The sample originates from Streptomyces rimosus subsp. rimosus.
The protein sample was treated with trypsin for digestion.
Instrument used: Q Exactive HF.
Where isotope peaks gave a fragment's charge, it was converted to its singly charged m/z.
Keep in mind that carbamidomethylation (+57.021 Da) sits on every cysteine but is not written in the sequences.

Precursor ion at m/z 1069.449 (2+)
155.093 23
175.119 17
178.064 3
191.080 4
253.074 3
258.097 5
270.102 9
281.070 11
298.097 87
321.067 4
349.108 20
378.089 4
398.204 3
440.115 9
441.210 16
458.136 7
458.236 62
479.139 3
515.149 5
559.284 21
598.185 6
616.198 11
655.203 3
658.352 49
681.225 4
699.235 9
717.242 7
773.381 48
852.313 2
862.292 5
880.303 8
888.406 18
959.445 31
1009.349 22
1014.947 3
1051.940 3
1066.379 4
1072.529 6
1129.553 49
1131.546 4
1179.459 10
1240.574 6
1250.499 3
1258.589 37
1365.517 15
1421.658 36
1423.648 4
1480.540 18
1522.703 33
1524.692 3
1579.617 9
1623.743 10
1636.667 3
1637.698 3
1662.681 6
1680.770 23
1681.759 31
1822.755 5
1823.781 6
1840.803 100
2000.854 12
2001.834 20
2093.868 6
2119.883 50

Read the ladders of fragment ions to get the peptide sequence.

The neutral mass of the precursor (m/z 1069.449, 2+) is 2136.883 Da.

Beginning at water plus a proton (19.018), read the y ions from the C-terminus:
y1 175.119: +156.101 = R
y? 458.236: +283.117 = tentatively P + W, order unknown
y? 559.284: +101.048 = T
y? 658.352: +99.068 = V
y? 773.381: +115.029 = D
y? 888.406: +115.025 = D
y? 959.445: +71.039 = A
y? 1072.529: +113.084 = L/I
y? 1129.553: +57.024 = G
y? 1258.589: +129.036 = E
y? 1421.658: +163.069 = Y
y? 1522.703: +101.045 = T
y? 1623.743: +101.040 = T
y? 1680.770: +57.027 = G
y? 1840.803: +160.033 = C(+57.02)
y? 2000.854: +160.051 = C(+57.02)
What is left from the last y ion to MH+: 137.04 = H

b ions in order from the N-terminus, measured from a proton (1.007):
b2 298.097: +297.090 = tentatively C(+57.02) + H, order unknown
b4 515.149: +217.052 = tentatively C(+57.02) + G, order unknown
b5 616.198: +101.049 = T
b6 717.242: +101.044 = T
b7 880.303: +163.061 = Y
b8 1009.349: +129.046 = E
b9 1066.379: +57.030 = G
b10 1179.459: +113.080 = L/I
b11 1250.499: +71.040 = A
b12 1365.517: +115.018 = D
b13 1480.540: +115.023 = D
b14 1579.617: +99.077 = V

These singly charged ions give only part of the sequence: HCCGTTYEGLADDVT[gap 283.117]R. Each L may be isoleucine.

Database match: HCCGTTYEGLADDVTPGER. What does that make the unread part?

The gap of 283.117 is PGE, calculated 283.117.
Whole peptide: calculated 2136.884 Da, measured 2136.883.

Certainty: confident, 99%
What each peak is: 1840.80 -> y17; 298.10 -> b2; 458.24 -> y4; 1129.55 -> y11; 658.35 -> y6; 773.38 -> y7; 1258.59 -> y12; 1421.66 -> y13; 1522.70 -> y14; 959.45 -> y9; 1681.76 -> y16 isotope; 1680.77 -> y16; 1009.35 -> b8; 559.28 -> y5; 888.41 -> y8; 1480.54 -> b13; 175.12 -> y1; 441.21 -> y4-NH3; 1365.52 -> b12; 2000.85 -> y18; 616.20 -> b5; 1623.74 -> y15; 1179.46 -> b10; 440.12 -> b3-H2O; 699.24 -> b6-H2O; 1579.62 -> b14; 270.10 -> a2; 880.30 -> b7; 717.24 -> b6; 598.19 -> b5-H2O; 1240.57 -> y12-H2O; 1072.53 -> y10; 1823.78 -> y17-NH3; 515.15 -> b4; 862.29 -> b7-H2O; 1066.38 -> b9; 378.09 -> CCG internal; 321.07 -> CC internal; 1250.50 -> b11; 479.14 -> CCGT internal; 852.31 -> a7